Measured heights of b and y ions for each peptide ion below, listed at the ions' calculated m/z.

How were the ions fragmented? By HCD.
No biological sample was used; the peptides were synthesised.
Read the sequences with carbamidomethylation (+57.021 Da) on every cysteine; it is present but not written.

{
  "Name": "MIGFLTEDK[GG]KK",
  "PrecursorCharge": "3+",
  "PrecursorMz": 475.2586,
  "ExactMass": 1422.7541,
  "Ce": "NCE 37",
  "productMz": [147.113, 245.132, 275.208, 302.153, 381.211, 431.735, 488.277, 517.346, 561.811, 562.306, 590.322, 632.373, 761.415, 862.463, 975.547, 1122.615, 1179.637],
  "h": [2000, 1000, 1300, 500, 400, 2900, 1700, 4099, 600, 300, 1300, 3899, 3899, 10000, 3501, 200, 400],
  "label": ["y1", "b2", "y2", "b3", "y5++", "y6++", "y7++", "y3", "y8++", "b5", "y9++", "y4", "y5", "y6", "y7", "y8", "y9"]
}

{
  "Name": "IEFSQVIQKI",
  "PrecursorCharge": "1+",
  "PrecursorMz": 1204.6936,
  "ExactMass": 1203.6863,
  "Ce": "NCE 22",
  "productMz": [388.255, 501.340, 600.408, 605.293, 704.361, 728.466, 815.499, 817.445, 945.504, 962.567, 1073.599, 1091.609],
  "h": [1500, 3701, 2000, 1300, 10000, 800, 500, 9102, 8901, 2500, 7002, 800],
  "label": ["y3", "y4", "y5", "b5", "b6", "y6", "y7", "b7", "b8", "y8", "b9", "y9"]
}

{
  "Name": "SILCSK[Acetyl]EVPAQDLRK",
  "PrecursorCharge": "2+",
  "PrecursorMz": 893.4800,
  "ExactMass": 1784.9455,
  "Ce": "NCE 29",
  "productMz": [201.123, 303.214, 314.207, 416.298, 474.238, 531.325, 613.349, 656.865, 659.383, 730.421, 731.376, 736.880, 793.422, 827.473, 860.418, 926.542, 959.487, 1055.584, 1225.690, 1312.722, 1472.753],
  "h": [1700, 200, 900, 1400, 200, 600, 200, 400, 200, 300, 300, 1600, 2500, 10000, 900, 2500, 500, 2100, 1000, 2200, 1300],
  "label": ["b2", "y2", "b3", "y3", "b4", "y4", "y10++", "y11++", "y5", "y6", "b6", "y12++", "y13++", "y7", "b7", "y8", "b8", "y9", "y10", "y11", "y12"]
}

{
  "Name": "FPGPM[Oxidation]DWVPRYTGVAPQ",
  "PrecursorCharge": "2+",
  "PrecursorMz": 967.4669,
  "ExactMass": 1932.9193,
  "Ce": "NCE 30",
  "productMz": [147.076, 244.129, 245.128, 302.150, 315.166, 546.238, 661.265, 760.853, 810.387, 816.896, 845.906, 891.468, 893.933, 894.432, 946.413, 988.521, 1087.589, 1273.669, 1388.696, 1619.767, 1689.805, 1690.805],
  "h": [1000, 10000, 1500, 300, 2000, 100, 400, 200, 400, 200, 900, 200, 1200, 1700, 400, 2600, 700, 800, 300, 200, 200, 600],
  "label": ["y1", "y2", "b2", "b3", "y3", "b5", "b6", "b13++", "b14++", "y14++", "b15++", "y8", "y16++", "b16++", "b8", "y9", "y10", "y11", "y12", "b14", "y15", "b15"]
}

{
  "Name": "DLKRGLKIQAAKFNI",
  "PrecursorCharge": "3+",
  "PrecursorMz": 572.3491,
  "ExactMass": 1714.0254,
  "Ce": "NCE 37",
  "productMz": [132.102, 229.118, 246.145, 393.213, 406.261, 462.803, 513.314, 521.308, 526.832, 562.351, 570.336, 573.356, 592.345, 597.870, 661.917, 663.382, 679.917, 683.420, 735.451, 743.964, 791.441, 792.473, 811.515, 904.525, 924.599, 1052.657, 1123.695, 1194.732],
  "h": [5542, 4819, 3494, 964, 9639, 6265, 2048, 2410, 3374, 3013, 1085, 3252, 2891, 8193, 5181, 4097, 602, 4578, 5303, 723, 2410, 2289, 10000, 602, 1687, 844, 482, 844],
  "label": ["y1", "b2", "y2", "y3", "b7++", "b8++", "b4", "y4", "b9++", "b10++", "b5", "y10++", "y5", "b11++", "b12++", "y6", "y12++", "b6", "b13++", "y13++", "y7", "b14++", "b7", "y8", "b8", "b9", "b10", "b11"]
}

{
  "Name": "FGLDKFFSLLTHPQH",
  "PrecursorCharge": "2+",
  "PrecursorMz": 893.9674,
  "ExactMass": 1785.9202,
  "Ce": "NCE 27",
  "productMz": [156.077, 205.097, 284.135, 381.188, 433.208, 518.247, 561.303, 619.295, 677.867, 708.372, 732.379, 735.380, 816.433, 820.433, 845.463, 855.440, 932.495, 942.472, 1055.556, 1079.563, 1168.640, 1226.632, 1269.688, 1406.747, 1469.754, 1631.858],
  "h": [3401, 700, 600, 10000, 1899, 1600, 2700, 1700, 2200, 3101, 2000, 2100, 3701, 1200, 1400, 1500, 3201, 1400, 1600, 5698, 1100, 5298, 1600, 4600, 600, 1100],
  "label": ["y1", "b2", "y2", "y3", "b4", "y4", "b5", "y5", "y11++", "b6", "y6", "y12++", "b14++", "y14++", "y7", "b7", "y8", "b8", "b9", "y9", "b10", "y10", "b11", "b12", "y12", "b14"]
}

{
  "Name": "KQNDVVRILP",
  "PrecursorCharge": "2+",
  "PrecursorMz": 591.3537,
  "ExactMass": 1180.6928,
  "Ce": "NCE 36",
  "productMz": [116.071, 229.155, 420.738, 463.277, 477.280, 533.822, 597.408, 696.477, 811.504, 840.469, 925.547, 1053.605],
  "h": [2400, 900, 2500, 800, 2200, 2000, 1899, 3301, 2400, 600, 10000, 6299],
  "label": ["y1", "y2", "b7++", "y8++", "b8++", "b9++", "y5", "y6", "y7", "b7", "y8", "y9"]
}

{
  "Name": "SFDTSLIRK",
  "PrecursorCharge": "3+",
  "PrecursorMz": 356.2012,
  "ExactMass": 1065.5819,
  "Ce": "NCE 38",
  "productMz": [147.113, 235.108, 303.214, 308.711, 416.298, 529.382, 616.414, 717.462, 832.489],
  "h": [7300, 3701, 3101, 800, 8198, 6802, 10000, 2800, 1300],
  "label": ["y1", "b2", "y2", "y5++", "y3", "y4", "y5", "y6", "y7"]
}

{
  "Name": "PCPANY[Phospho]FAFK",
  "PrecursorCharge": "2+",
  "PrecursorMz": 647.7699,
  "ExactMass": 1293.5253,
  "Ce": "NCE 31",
  "productMz": [147.113, 258.091, 294.181, 365.218, 512.287, 519.228, 599.244, 755.316, 783.253, 869.359, 940.396, 1001.359, 1037.449, 1197.480],
  "h": [1400, 6499, 900, 400, 500, 2400, 1700, 500, 300, 1100, 1100, 200, 10000, 300],
  "label": ["y1", "b2", "y2", "y3", "y4", "y8++", "y9++", "y5", "b6", "y6", "y7", "b8", "y8", "y9"]
}

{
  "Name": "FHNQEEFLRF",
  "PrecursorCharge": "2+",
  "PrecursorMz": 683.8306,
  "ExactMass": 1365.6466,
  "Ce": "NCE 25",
  "productMz": [166.086, 285.135, 322.187, 399.178, 435.271, 527.236, 582.340, 601.291, 610.296, 656.279, 711.382, 785.321, 840.425, 968.484, 1045.474, 1082.526],
  "h": [500, 7598, 600, 1100, 300, 400, 900, 1600, 6499, 600, 1000, 600, 1200, 2200, 500, 10000],
  "label": ["y1", "b2", "y2", "b3", "y3", "b4", "y4", "b9++", "y9++", "b5", "y5", "b6", "y6", "y7", "b8", "y8"]
}

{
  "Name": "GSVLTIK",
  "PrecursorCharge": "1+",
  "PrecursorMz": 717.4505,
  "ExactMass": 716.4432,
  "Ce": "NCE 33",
  "productMz": [147.113, 244.129, 260.197, 357.213, 361.245, 458.261, 474.329, 571.345, 573.397, 660.429],
  "h": [4521, 5479, 5342, 4385, 10000, 7397, 5068, 685, 1096, 274],
  "label": ["y1", "b3", "y2", "b4", "y3", "b5", "y4", "b6", "y5", "y6"]
}

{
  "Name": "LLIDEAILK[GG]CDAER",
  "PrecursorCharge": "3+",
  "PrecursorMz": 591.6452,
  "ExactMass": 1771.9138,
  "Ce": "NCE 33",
  "productMz": [175.119, 227.175, 304.162, 340.259, 375.199, 446.701, 455.286, 490.226, 503.243, 559.785, 584.329, 595.303, 650.256, 655.366, 659.825, 717.338, 768.450, 773.880, 830.422, 892.394, 1005.478, 1118.562, 1189.599, 1318.642, 1433.669],
  "h": [1300, 5400, 600, 100, 2000, 1500, 200, 1899, 2200, 1100, 200, 800, 7798, 1300, 400, 1700, 300, 1300, 200, 8198, 10000, 3501, 1600, 500, 800],
  "label": ["y1", "b2", "y2", "b3", "y3", "y6++", "b4", "y4", "y7++", "y8++", "b5", "y9++", "y5", "b6", "y10++", "y11++", "b7", "y12++", "y13++", "y6", "y7", "y8", "y9", "y10", "y11"]
}

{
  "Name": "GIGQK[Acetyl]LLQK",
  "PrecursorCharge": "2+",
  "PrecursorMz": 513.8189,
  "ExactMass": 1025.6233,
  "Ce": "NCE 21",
  "productMz": [147.113, 171.113, 228.134, 275.171, 356.193, 388.255, 400.255, 428.766, 501.340, 526.298, 639.382, 671.445, 752.466, 799.504, 856.525, 880.525],
  "h": [2200, 2900, 600, 2800, 1100, 2300, 700, 10000, 1801, 1000, 1400, 2800, 2300, 600, 8599, 2000],
  "label": ["y1", "b2", "b3", "y2", "b4", "y3", "y6++", "y7++", "y4", "b5", "b6", "y5", "b7", "y6", "y7", "b8"]
}